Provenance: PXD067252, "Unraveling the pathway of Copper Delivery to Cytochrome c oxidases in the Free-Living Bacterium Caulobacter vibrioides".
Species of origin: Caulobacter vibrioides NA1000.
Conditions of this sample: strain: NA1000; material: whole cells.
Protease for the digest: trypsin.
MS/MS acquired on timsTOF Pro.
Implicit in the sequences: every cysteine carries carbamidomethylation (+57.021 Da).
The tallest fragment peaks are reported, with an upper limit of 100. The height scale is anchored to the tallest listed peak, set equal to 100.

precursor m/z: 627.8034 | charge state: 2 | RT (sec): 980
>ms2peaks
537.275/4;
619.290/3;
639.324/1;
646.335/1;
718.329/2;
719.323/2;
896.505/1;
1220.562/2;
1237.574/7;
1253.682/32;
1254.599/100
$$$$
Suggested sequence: RFGQNDAYGAR
Chance of being right: 60%
Precursor neutral mass: 1253.592 Da
What each peak is:
- 537.275: y5
- 619.290: p-NH3 2+
- 718.329: b6
- 1254.599: p